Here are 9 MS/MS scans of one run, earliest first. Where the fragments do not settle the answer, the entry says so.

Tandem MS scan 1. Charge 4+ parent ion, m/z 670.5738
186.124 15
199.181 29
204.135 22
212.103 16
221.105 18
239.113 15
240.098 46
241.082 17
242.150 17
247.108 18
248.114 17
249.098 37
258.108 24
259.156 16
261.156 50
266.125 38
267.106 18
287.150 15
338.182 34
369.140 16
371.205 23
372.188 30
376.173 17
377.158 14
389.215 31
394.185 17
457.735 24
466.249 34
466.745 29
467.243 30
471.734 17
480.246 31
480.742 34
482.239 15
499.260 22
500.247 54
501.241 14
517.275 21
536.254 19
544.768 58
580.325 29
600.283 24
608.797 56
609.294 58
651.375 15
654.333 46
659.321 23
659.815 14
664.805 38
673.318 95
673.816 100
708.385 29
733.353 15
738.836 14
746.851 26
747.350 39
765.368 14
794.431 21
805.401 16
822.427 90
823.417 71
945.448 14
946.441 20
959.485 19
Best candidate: RFYLAGNHEQEFLQYQ(+0.98)HQQGGK
Posterior probability: 50%
Other possibilities: RFYLAGNHEQEFLQ(+0.98)YQHQQGGK [30%]; RFYLAGNHEQEFLQYQHQQGGK at M+1 [10%]
Identified fragments, taking the likeliest candidate: 673.816 = b11^2 iso1, 673.318 = b11^2, 822.427 = b7, 609.294 = b10^2 iso1, 544.768 = b9^2, 608.797 = b10^2, 500.247 = y5-NH3, 261.156 = y3, 654.333 = y6, 240.098 = internal EQ-H2O, 747.350 = b12^2 iso1, 664.805 = b11-NH3^2, 266.125 = internal HQ, 480.246 = b8^2, 389.215 = y4, 372.188 = y4-NH3, 467.243 = b3, 708.385 = b6, 580.325 = b4, 746.851 = b12^2, 258.108 = internal EQ, 600.283 = b10-NH3^2, 371.205 = y4-H2O, 659.321 = y11-NH3^2, 204.135 = y2, 794.431 = a7, 517.275 = y5, 946.441 = y8, 536.254 = b9-NH3^2, 959.485 = b8, 394.185 = internal HQQ, 471.734 = b8-NH3^2, 242.150 = internal LQ, 805.401 = b7-NH3, 287.150 = b2-NH3, 186.124 = y2-H2O

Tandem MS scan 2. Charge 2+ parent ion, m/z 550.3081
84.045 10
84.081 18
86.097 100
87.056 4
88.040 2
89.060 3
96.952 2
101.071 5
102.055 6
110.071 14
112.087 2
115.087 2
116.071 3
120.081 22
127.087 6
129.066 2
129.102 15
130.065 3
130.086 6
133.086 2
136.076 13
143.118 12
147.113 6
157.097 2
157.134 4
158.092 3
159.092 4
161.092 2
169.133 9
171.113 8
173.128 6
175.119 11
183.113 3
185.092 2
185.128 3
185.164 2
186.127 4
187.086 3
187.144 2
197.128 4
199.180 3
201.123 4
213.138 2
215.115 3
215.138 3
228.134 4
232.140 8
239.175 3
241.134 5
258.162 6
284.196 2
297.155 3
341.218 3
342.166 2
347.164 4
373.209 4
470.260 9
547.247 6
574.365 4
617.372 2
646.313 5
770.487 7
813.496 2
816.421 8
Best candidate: GIIGLVAED(+57.02)R
Posterior probability: 60%
Other possibilities: GIIGLVAE(+57.02)DR [10%]
Localization is not certain.
Identified fragments, taking the likeliest candidate: 86.097 = imm L/I, 143.118 = a2, 175.119 = y1, 84.045 = imm E-H2O, 171.113 = b2, 816.421 = y7, 547.247 = y4, 102.055 = imm E, 646.313 = y5, 347.164 = y2, 158.092 = y1-NH3, 341.218 = b4, 112.087 = imm R-NH3, 284.196 = b3

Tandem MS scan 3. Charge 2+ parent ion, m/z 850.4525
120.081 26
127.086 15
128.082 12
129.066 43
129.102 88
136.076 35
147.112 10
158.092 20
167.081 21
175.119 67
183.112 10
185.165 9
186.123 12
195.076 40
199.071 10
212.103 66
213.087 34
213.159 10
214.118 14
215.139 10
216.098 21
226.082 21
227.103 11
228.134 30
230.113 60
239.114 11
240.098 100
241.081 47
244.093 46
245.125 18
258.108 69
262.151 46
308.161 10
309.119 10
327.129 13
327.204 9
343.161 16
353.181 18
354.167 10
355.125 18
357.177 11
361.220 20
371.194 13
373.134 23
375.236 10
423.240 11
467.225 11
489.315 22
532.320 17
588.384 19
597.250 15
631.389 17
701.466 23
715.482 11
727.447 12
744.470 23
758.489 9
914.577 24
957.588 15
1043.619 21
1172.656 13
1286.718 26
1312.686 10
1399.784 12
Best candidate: none found

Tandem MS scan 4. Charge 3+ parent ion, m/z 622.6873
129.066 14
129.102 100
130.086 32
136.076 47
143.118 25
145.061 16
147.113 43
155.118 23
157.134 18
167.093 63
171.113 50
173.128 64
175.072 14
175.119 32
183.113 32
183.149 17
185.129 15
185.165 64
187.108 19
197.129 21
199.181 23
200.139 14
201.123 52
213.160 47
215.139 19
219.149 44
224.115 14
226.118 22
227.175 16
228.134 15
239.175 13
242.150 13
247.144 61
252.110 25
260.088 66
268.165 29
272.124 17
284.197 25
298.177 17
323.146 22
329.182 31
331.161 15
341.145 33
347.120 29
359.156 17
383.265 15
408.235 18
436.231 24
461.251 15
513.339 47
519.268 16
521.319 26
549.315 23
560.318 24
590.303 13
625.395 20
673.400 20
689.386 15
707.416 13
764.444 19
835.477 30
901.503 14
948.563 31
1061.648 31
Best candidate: LSSGDVFVILAGH(+57.02)PVAVK
Posterior probability: 40%
Identified fragments: 129.102 = y1-H2O, 260.088 = internal SGD, 173.128 = a2, 201.123 = b2, 513.339 = y5, 147.113 = y1, 130.086 = y1-NH3, 183.113 = b2-H2O, 1061.648 = y10, 948.563 = y9, 835.477 = y8, 268.165 = internal PVA, 347.120 = internal SSGD, 436.231 = internal LAGH(+57.02), 323.146 = internal AGH(+57.02), 764.444 = y7, 359.156 = internal SGDV, 272.124 = internal GDV, 707.416 = y6, 242.150 = internal LAG

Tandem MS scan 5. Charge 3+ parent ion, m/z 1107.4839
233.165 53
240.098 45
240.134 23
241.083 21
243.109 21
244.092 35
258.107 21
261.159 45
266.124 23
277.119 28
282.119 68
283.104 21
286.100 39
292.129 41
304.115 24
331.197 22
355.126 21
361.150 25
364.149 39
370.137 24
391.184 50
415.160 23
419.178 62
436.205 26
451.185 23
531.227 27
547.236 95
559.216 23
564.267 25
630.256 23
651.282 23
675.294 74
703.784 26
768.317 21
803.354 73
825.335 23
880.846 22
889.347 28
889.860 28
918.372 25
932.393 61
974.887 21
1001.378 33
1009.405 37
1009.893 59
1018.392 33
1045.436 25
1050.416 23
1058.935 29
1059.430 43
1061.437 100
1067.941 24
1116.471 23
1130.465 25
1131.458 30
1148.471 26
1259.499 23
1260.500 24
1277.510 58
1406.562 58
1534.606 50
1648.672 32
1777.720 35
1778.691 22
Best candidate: SGHHQQEEESEEQNEGNSVLSGFSSEFLAQ
Posterior probability: 80%
Identified fragments: 547.236 = b5, 675.294 = b6, 282.119 = b3, 419.178 = b4, 1009.893 = b18-H2O^2, 391.184 = a4, 1059.430 = b19-H2O^2, 292.129 = internal SGF, 364.149 = internal SEF, 1131.458 = b10-H2O, 889.860 = b15^2, 918.372 = b16^2, 304.115 = internal SSE, 1260.500 = b11-H2O, 825.335 = b14^2, 451.185 = internal FSSE, 415.160 = internal NEGN, 1116.471 = b20-NH3^2, 1778.691 = b15, 880.846 = b15-H2O^2, 331.197 = y3, 768.317 = b13^2

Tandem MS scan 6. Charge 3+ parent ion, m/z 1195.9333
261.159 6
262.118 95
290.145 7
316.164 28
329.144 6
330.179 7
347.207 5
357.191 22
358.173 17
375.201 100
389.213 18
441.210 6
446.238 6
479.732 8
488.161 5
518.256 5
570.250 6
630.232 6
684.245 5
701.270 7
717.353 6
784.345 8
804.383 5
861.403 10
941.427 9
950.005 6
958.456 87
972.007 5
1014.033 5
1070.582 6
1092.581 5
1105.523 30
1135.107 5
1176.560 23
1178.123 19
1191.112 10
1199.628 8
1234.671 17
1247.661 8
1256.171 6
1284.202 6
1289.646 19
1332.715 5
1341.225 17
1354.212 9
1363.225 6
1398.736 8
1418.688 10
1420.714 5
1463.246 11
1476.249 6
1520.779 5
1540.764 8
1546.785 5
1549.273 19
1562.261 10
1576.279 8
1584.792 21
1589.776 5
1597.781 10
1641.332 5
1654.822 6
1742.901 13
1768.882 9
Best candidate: unassigned

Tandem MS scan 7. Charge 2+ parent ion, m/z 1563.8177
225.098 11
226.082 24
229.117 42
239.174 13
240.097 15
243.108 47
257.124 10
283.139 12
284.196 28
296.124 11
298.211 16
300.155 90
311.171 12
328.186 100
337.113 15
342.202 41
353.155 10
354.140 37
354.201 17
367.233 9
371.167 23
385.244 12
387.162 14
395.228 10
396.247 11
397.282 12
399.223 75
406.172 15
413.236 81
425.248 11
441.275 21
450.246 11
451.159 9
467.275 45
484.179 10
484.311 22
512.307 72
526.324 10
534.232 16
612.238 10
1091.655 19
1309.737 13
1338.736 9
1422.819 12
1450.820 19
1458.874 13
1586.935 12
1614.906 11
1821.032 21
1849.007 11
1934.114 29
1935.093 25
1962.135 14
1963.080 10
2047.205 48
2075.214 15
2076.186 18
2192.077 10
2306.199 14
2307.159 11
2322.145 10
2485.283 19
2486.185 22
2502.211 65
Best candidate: VLDLAIPVNRPGQLQSFLLSGNQNQQNY
Posterior probability: 90%
PTMs: none | Chemical formula: C138H220N40O43 | Theoretical neutral mass: 3125.6258 Da | Share of listed intensity explained: 56% | Backbone bonds with an ion: 11 of 27
Identified fragments: 328.186 = b3, 300.155 = internal DLA, 413.236 = internal LDLA, 512.307 = b5, 2502.211 = y22, 2047.205 = a19, 467.275 = internal PVNR, 342.202 = internal LDL, 1934.114 = a18, 371.167 = internal QNQ, 484.311 = a5, 1821.032 = a17, 441.275 = b4, 1091.655 = b10, 534.232 = y4-H2O, 298.211 = internal LAI, 406.172 = y3-H2O, 2075.214 = b19, 1962.135 = b18, 387.162 = internal SGNQ, 283.139 = internal PGQ, 1586.935 = a15, 311.171 = internal PVN, 1849.007 = b17, 296.124 = y2, 1614.906 = b15, 2192.077 = y19

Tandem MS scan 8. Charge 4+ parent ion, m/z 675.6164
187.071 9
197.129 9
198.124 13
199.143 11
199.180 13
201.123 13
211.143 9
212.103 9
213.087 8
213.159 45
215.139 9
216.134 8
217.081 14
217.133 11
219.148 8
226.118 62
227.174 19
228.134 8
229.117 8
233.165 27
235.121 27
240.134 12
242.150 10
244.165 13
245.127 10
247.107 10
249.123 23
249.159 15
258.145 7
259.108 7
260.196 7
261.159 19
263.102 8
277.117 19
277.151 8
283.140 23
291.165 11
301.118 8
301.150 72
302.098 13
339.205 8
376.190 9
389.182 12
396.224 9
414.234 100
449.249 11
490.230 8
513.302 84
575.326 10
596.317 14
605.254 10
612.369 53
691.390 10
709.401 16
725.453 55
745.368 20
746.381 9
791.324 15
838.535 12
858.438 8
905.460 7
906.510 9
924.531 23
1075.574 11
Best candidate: SKPHTLFLPQYTDADFILVVLN(-17.03)GK
Posterior probability: 40%
Identified fragments: 414.234 = y4, 513.302 = y5, 301.150 = y3, 725.453 = y7, 612.369 = y6, 924.531 = b8, 283.140 = y3-H2O, 709.401 = internal PHTLFL, 596.317 = internal PHTLF, 198.124 = b2-H2O, 302.098 = internal DAD, 389.182 = internal PQY, 838.535 = y8, 449.249 = internal PHTL, 605.254 = internal PQYTD, 575.326 = b10^2, 906.510 = b8-H2O, 396.224 = y4-H2O, 339.205 = internal LPQ, 216.134 = b2, 490.230 = internal PQYT

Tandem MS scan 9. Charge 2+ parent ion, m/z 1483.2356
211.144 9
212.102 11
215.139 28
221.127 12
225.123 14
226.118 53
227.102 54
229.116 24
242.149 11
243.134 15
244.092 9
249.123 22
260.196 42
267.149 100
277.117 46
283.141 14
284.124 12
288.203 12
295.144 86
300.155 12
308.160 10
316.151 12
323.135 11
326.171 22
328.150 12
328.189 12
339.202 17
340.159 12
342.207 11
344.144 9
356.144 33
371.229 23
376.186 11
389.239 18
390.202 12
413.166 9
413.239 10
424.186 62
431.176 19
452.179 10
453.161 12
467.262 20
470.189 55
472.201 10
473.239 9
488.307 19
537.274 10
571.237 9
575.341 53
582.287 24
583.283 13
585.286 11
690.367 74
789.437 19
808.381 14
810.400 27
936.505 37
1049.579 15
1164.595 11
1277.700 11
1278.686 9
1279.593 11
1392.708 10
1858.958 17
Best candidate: FFEITPEENPQLQDLDIFVN(+0.98)SVEIK
Posterior probability: 99%
PTMs: deamidation on N20 | Chemical formula: C136H205N29O45 | Theoretical neutral mass: 2964.4644 Da | Share of listed intensity explained: 80% | Backbone bonds with an ion: 15 of 24
Identified fragments: 267.149 = a2, 295.144 = b2, 690.367 = y6, 424.186 = b3, 470.189 = internal PEEN, 227.102 = internal PE, 226.118 = internal PQ, 575.341 = y5, 277.117 = internal FE, 260.196 = y2, 936.505 = y8, 356.144 = internal PEE, 215.139 = internal IT, 229.116 = internal DL, 582.287 = internal PQLQD, 371.229 = y3-H2O, 249.123 = internal FE-CO, 467.262 = internal PQLQ, 488.307 = y4, 789.437 = y7, 431.176 = internal N(+0.98)SVE, 389.239 = y3, 339.202 = internal PQL, 1858.958 = y16, 1049.579 = y9, 243.134 = internal EI, 225.123 = internal EI-H2O, 390.202 = internal FEI, 340.159 = internal NPQ, 328.150 = internal TPE, 316.151 = internal SVE, 1164.595 = y10, 212.102 = internal NP, 242.149 = internal QL, 1277.700 = y11, 376.186 = internal DIF, 537.274 = b4, 1392.708 = y12, 472.201 = internal QDLD, 244.092 = internal EN, 344.144 = internal DLD

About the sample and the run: enzyme=trypsin. Fragmentation = HCD.